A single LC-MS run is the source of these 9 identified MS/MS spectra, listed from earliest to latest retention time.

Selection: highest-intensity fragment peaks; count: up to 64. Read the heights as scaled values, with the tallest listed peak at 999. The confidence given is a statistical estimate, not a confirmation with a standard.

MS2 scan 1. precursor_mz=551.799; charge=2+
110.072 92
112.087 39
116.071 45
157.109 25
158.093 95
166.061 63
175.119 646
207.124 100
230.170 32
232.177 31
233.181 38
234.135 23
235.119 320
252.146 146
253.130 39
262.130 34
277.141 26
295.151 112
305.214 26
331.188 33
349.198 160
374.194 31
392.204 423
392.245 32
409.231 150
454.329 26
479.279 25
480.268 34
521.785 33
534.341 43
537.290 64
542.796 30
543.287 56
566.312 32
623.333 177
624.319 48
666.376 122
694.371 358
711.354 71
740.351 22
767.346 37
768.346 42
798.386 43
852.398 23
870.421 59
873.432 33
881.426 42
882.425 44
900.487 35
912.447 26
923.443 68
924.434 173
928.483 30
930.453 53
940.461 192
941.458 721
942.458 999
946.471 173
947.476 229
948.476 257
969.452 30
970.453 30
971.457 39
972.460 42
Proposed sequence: [+304.2071]-SSSGAPHR
Conf.: fairly confident
Modifications: a TMTpro tag on the N-terminus | Molecular formula: C39[13C]7H76N14[15N]2O15 | Explained intensity: 37%
Fragment matches: 175.119 (y1), 409.231 (y3), 480.268 (y4), 537.290 (y5), 624.319 (y6), 711.354 (y7), 392.245 (b1), 479.279 (b2), 566.312 (b3), 623.333 (b4), 694.371 (b5), 928.483 (b7), 157.109 (y1-H2O), 158.093 (y1-NH3), 295.151 (y2-NH3), 392.204 (y3-NH3), 666.376 (a5), 900.487 (a7), 542.796 (precursor-H2O++), 543.287 (precursor-NH3++), 110.072 (Imm-H), 112.087 (Imm-R-NH3), 305.214 (cleaved tag)

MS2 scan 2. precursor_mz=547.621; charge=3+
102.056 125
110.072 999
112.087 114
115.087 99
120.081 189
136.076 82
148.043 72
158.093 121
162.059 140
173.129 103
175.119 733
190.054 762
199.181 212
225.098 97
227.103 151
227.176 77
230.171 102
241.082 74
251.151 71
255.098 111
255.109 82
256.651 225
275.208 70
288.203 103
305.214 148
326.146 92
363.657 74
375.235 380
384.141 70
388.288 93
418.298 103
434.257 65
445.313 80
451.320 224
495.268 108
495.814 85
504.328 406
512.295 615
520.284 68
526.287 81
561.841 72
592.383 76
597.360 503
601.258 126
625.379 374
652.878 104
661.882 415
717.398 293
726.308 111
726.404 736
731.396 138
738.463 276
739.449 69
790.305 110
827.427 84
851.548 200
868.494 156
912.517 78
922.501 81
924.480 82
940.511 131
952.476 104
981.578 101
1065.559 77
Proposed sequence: [+42.0106]-M[+15.9949]EEADRILIHSLR
Conf.: confident
Modifications: acetylation on the N-terminus and oxidation on M1 | Molecular formula: C69H117N21O23S | Explained intensity: 74%
Fragment matches: 175.119 (y1), 288.203 (y2), 375.235 (y3), 512.295 (y4), 256.651 (y4++), 625.379 (y5), 738.463 (y6), 851.548 (y7), 504.328 (y8++), 561.841 (y9++), 597.360 (y10++), 661.882 (y11++), 726.404 (y12++), 190.054 (b1), 790.305 (b6), 158.093 (y1-NH3), 495.268 (y4-NH3), 495.814 (y8-NH3++), 652.878 (y11-H2O++), 717.398 (y12-H2O++), 255.098 (b2-CH4SO), 384.141 (b3-CH4SO), 726.308 (b6-CH4SO), 952.476 (b8-CH4SO), 1065.559 (b9-CH4SO), 162.059 (a1), 526.287 (precursor-CH4SO+++), 199.181 (int(IL-CO)), 225.098 (int(HS)), 227.176 (int(IL)), 251.151 (int(IH)), 102.056 (Imm-E), 110.072 (Imm-H), 112.087 (Imm-R-NH3)

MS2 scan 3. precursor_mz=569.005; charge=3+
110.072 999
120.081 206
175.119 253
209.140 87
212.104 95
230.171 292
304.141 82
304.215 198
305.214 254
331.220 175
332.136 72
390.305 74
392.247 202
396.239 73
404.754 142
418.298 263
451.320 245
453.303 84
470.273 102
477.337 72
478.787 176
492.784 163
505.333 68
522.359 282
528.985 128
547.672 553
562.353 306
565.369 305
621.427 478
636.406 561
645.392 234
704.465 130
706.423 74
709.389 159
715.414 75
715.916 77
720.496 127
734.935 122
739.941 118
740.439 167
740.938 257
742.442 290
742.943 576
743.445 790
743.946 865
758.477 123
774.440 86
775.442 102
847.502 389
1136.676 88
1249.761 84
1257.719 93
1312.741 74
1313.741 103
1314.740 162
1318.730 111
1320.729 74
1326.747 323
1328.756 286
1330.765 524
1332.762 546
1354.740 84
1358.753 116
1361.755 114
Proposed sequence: [+304.2071]-SLGM[+15.9949]IFEK[+304.2071]R
Conf.: fairly confident
Modifications: a TMTpro tag on the N-terminus, oxidation on M4 and a TMTpro tag on K8 | Molecular formula: C64[13C]14H131N15[15N]4O20S | Explained intensity: 19%
Fragment matches: 175.119 (y1), 304.215 (y2++), 392.247 (b1), 505.333 (b2), 562.353 (b3), 709.389 (b4), 1136.676 (y7-CH4SO), 1249.761 (y8-CH4SO), 645.392 (b4-CH4SO), 758.477 (b5-CH4SO), 477.337 (a2), 547.672 (precursor-CH4SO+++), 120.081 (Imm-F), 305.214 (cleaved tag)

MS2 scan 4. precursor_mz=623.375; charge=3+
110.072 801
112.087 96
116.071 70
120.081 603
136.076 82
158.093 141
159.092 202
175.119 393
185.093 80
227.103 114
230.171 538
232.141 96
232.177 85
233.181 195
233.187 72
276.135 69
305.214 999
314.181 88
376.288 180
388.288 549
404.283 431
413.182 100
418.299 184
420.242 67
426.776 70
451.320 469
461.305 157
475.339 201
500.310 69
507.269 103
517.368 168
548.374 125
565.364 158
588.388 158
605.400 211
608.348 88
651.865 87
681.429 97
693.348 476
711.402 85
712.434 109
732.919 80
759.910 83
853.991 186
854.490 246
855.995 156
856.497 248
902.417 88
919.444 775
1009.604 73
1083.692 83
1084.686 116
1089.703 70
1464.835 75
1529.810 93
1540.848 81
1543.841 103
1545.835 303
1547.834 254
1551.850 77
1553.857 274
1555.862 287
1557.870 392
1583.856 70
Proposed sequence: [+304.2071]-VLK[+304.2071]PEWFQGR
Conf.: confident
Modifications: a TMTpro tag on the N-terminus and a TMTpro tag on K3 | Molecular formula: C76[13C]14H140N18[15N]4O20 | Explained intensity: 41%
Fragment matches: 175.119 (y1), 232.141 (y2), 507.269 (y4), 693.348 (y5), 919.444 (y7), 1464.835 (y9), 732.919 (y9++), 404.283 (b1), 517.368 (b2), 475.339 (b3++), 588.388 (b5++), 681.429 (b6++), 158.093 (y1-NH3), 902.417 (y7-NH3), 376.288 (a1), 413.182 (int(PEW)), 112.087 (Imm-R-NH3), 120.081 (Imm-F), 159.092 (Imm-W), 305.214 (cleaved tag)

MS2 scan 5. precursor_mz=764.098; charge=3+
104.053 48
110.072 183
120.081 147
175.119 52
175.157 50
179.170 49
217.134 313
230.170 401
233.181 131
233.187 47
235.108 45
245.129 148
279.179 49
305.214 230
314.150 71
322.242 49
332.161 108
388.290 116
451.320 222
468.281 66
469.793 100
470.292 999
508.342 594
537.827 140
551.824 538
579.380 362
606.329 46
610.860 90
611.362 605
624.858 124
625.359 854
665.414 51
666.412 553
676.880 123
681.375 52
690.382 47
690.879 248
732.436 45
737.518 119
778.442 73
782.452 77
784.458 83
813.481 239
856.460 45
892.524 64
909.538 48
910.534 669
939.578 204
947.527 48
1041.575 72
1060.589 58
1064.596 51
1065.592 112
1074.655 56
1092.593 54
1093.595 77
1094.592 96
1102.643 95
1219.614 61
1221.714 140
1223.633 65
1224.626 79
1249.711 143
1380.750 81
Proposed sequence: [+304.2071]-K[+304.2071]SDYFMPFSAGK[+304.2071]
Conf.: confident
Modifications: a TMTpro tag on the N-terminus, a TMTpro tag on K1 and a TMTpro tag on K12 | Molecular formula: C88[13C]21H167N17[15N]6O27S | Explained intensity: 67%
Fragment matches: 451.320 (y1), 508.342 (y2), 579.380 (y3), 666.412 (y4), 813.481 (y5), 910.534 (y6), 1041.575 (y7), 737.518 (b1), 939.578 (b3), 470.292 (b3++), 1102.643 (b4), 551.824 (b4++), 1249.711 (b5), 625.359 (b5++), 1380.750 (b6), 690.879 (b6++), 856.460 (b9++), 892.524 (y6-H2O), 1221.714 (a5), 217.134 (int(PF-CO)), 235.108 (int(FS)), 245.129 (int(PF)), 314.150 (int(PFS-H2O)), 332.161 (int(PFS)), 104.053 (Imm-M), 120.081 (Imm-F), 305.214 (cleaved tag)

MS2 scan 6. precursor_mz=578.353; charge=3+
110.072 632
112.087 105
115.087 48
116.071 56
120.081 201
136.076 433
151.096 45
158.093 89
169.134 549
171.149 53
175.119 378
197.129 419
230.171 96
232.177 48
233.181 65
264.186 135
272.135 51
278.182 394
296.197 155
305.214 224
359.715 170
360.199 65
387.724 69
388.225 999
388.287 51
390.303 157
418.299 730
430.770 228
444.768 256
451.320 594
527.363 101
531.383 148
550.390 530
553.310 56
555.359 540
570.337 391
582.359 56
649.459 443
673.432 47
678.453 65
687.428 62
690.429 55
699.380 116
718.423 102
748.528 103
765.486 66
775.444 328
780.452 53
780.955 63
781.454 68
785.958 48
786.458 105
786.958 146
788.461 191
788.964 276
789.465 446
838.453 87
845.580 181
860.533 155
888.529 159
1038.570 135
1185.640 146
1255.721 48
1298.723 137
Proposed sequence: [+304.2071]-ILFSIREPIANR
Conf.: confident
Modifications: a TMTpro tag on the N-terminus | Molecular formula: C73[13C]7H134N20[15N]2O20 | Explained intensity: 26%
Fragment matches: 175.119 (y1), 360.199 (y3), 570.337 (y5), 699.380 (y6), 418.299 (b1), 531.383 (b2), 678.453 (b3), 765.486 (b4), 582.359 (b7++), 687.428 (b9++), 158.093 (y1-NH3), 272.135 (y2-NH3), 553.310 (y5-NH3), 838.453 (y7-NH3), 1038.570 (y9-NH3), 1185.640 (y10-NH3), 1298.723 (y11-NH3), 390.303 (a1), 112.087 (Imm-R-NH3), 120.081 (Imm-F), 305.214 (cleaved tag)
Looks chimeric with: [+304.2071]-LHYGLPVVVK[+304.2071] [z=3] - 451.320 (y1), 550.390 (y2), 555.359 (b2), 649.459 (y3), 718.423 (b3), 748.528 (y4), 775.444 (b4), 845.580 (y5), 888.529 (b5)

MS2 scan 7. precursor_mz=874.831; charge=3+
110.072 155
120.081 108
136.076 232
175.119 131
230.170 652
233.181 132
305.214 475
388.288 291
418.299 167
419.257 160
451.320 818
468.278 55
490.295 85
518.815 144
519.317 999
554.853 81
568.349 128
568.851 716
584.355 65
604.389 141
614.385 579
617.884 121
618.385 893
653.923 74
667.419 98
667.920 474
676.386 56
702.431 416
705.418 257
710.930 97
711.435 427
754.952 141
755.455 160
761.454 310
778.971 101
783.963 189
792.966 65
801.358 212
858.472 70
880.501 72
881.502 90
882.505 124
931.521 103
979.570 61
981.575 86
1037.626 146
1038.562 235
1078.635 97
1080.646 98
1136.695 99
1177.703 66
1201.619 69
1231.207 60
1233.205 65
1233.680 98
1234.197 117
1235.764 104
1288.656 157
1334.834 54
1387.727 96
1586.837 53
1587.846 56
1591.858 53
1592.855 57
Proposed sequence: [+304.2071]-NAK[+304.2071]DVVVSYYNFYK[+304.2071]
Conf.: confident
Modifications: a TMTpro tag on the N-terminus, a TMTpro tag on K3 and a TMTpro tag on K14 | Molecular formula: C105[13C]21H191N21[15N]6O32 | Explained intensity: 63%
Fragment matches: 451.320 (y1), 614.385 (y2), 761.454 (y3), 1038.562 (y5), 1201.619 (y6), 1288.656 (y7), 1387.727 (y8), 419.257 (b1), 490.295 (b2), 1037.626 (b4), 519.317 (b4++), 1136.695 (b5), 568.851 (b5++), 1235.764 (b6), 618.385 (b6++), 1334.834 (b7), 667.920 (b7++), 711.435 (b8++), 792.966 (b9++), 931.521 (b11++), 858.472 (y4-NH3), 702.431 (b8-H2O++), 783.963 (b9-H2O++), 120.081 (Imm-F), 136.076 (Imm-Y), 305.214 (cleaved tag)

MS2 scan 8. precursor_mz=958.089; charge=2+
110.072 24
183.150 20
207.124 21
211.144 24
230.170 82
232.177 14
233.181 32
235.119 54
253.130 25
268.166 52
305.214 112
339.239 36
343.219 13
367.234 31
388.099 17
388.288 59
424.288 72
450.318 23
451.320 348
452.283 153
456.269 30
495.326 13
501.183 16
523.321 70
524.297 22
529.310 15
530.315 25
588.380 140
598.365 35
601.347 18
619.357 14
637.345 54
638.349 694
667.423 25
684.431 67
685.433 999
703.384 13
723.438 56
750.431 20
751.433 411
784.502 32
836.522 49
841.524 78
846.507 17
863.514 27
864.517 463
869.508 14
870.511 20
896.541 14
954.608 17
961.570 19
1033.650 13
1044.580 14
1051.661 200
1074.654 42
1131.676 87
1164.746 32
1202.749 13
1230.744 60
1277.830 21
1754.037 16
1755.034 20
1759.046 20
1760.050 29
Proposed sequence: [+304.2071]-FADILPLGVPHK[+304.2071]
Conf.: confident
Modifications: a TMTpro tag on the N-terminus and a TMTpro tag on K12 | Molecular formula: C79[13C]14H149N17[15N]4O21 | Explained intensity: 85%
Fragment matches: 451.320 (y1), 588.380 (y2), 685.433 (y3), 784.502 (y4), 841.524 (y5), 954.608 (y6), 1051.661 (y7), 1164.746 (y8), 1277.830 (y9), 452.283 (b1), 523.321 (b2), 638.349 (b3), 751.433 (b4), 864.517 (b5), 961.570 (b6), 1074.654 (b7), 1131.676 (b8), 1230.744 (b9), 667.423 (y3-H2O), 846.507 (b5-H2O), 424.288 (a1), 495.326 (a2), 723.438 (a4), 836.522 (a5), 1202.749 (a9), 183.150 (int(LP-CO)), 207.124 (int(PH-CO)), 211.144 (int(LP)), 235.119 (int(PH)), 268.166 (int(PLG)), 367.234 (int(PLGV)), 601.347 (int(PLGVPH)), 110.072 (Imm-H), 305.214 (cleaved tag)

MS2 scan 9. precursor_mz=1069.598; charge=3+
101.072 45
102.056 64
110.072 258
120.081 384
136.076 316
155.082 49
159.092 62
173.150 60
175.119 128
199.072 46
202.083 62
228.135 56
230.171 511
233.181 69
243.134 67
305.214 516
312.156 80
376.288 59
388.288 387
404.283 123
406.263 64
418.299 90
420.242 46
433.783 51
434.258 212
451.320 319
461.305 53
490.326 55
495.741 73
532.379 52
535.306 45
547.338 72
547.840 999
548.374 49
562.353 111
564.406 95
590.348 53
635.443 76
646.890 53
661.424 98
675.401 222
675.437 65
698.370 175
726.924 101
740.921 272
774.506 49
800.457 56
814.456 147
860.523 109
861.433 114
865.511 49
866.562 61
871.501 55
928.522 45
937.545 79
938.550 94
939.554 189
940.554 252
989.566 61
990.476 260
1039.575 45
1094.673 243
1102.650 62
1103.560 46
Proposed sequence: [+304.2071]-EK[+304.2071]LDPTGMFLNSYLEK[+304.2071]VFY
Conf.: confident
Modifications: a TMTpro tag on the N-terminus, a TMTpro tag on K2 and a TMTpro tag on K16 | Molecular formula: C132[13C]21H235N25[15N]6O40S | Explained intensity: 46%
Fragment matches: 860.523 (y4), 989.566 (y5), 1102.650 (y6), 434.258 (b1), 866.562 (b2), 433.783 (b2++), 490.326 (b3++), 1094.673 (b4), 547.840 (b4++), 646.890 (b6++), 675.401 (b7++), 740.921 (b8++), 814.456 (b9++), 406.263 (a1), 661.424 (int(K[+304.2071]LD)), 675.437 (int(LEK[+304.2071])), 774.506 (int(LEK[+304.2071]V)), 102.056 (Imm-E), 120.081 (Imm-F), 136.076 (Imm-Y), 305.214 (cleaved tag)

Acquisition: Source organism: Mus musculus. The study examines how protein solubility changes in mouse liver with age, profiling soluble and insoluble (insolubilome) protein fractions. Liver tissue fractions from mice of different ages were TMT 18-plex labelled, pooled and fractionated, so each run holds all conditions. Conditions of this sample: run type: fraction series; material: liver; fraction: 15. Enzyme used for proteolysis: trypsin. The peptide ions were fragmented by HCD; the mass spectrometer was Orbitrap Exploris 480.